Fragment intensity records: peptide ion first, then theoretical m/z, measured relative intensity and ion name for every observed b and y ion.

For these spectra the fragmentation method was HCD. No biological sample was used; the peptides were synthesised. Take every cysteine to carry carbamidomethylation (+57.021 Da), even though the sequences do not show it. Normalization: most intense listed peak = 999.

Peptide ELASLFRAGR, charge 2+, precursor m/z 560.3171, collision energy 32
175.12, 270 y1
232.14, 60 y2
243.13, 420 b2
303.18, 180 y3
303.68, 40 y5(2+)
314.17, 100 b3
360.22, 50 y6(2+)
401.20, 70 b4
403.74, 110 y7(2+)
439.25, 280 y8(2+)
459.28, 40 y4
495.80, 999 y9(2+)
514.29, 20 b5
606.35, 110 y5
719.43, 50 y6
806.46, 110 y7
817.46, 120 b7
877.50, 160 y8
888.49, 20 b8
945.52, 180 b9

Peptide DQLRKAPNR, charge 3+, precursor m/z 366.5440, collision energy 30
175.12, 400 y1
193.61, 240 y3(2+)
229.13, 50 y4(2+)
244.09, 110 b2
289.16, 150 y2
356.71, 150 b6(2+)
371.23, 150 y6(2+)
386.21, 989 y3
427.77, 999 y7(2+)
457.25, 170 y4
491.80, 150 y8(2+)
585.35, 80 y5
641.37, 90 b5

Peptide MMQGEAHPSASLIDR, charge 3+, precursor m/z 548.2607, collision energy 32
175.12, 150 y1
263.09, 130 b2
290.15, 20 y2
391.15, 30 b3
403.23, 50 y3
429.74, 130 y8(2+)
498.27, 100 y9(2+)
516.31, 30 y4
533.79, 60 y10(2+)
598.31, 30 y11(2+)
603.35, 50 y5
626.82, 460 y12(2+)
674.38, 60 y6
690.85, 310 y13(2+)
756.37, 380 y14(2+)
761.42, 110 y7
785.31, 10 b7
858.47, 999 y8
995.53, 70 y9
1066.56, 40 y10
1252.63, 20 y12

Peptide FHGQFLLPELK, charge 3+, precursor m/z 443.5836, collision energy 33
147.11, 230 y1
243.65, 290 y4(2+)
260.20, 599 y2
285.13, 280 b2
300.19, 10 y5(2+)
309.15, 20 b5(2+)
342.16, 70 b3
389.24, 150 y3
470.21, 310 b4
486.29, 999 y4
599.38, 270 y5
617.28, 629 b5
712.46, 20 y6
730.37, 370 b6

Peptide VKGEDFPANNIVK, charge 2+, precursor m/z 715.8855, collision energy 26
147.11, 170 y1
228.17, 470 b2
246.18, 160 y2
285.19, 30 b3
359.27, 30 y3
414.23, 130 b4
473.31, 50 y4
529.26, 290 b5
536.76, 140 b10(2+)
587.35, 40 y5
593.30, 80 b11(2+)
642.83, 30 b12(2+)
658.39, 40 y6
666.35, 779 y12(2+)
676.33, 280 b6
755.44, 699 y7
773.38, 20 b7
844.42, 20 b8
902.51, 390 y8
958.46, 30 b9
1017.54, 230 y9
1146.58, 80 y10
1185.59, 130 b11
1203.60, 999 y11
1284.66, 90 b12

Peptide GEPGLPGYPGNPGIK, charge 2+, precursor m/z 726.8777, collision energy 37
147.11, 60 y1
187.07, 130 b2
260.20, 40 y2
284.12, 40 b3
317.22, 30 y3
341.15, 150 b4
341.70, 30 y7(2+)
414.27, 689 y4
454.23, 170 b5
500.27, 140 y10(2+)
528.31, 70 y5
556.81, 10 y11(2+)
585.32, 90 y12(2+)
682.39, 999 y7
845.45, 110 y8
902.47, 180 y9
999.53, 979 y10
1112.61, 20 y11
1169.63, 30 y12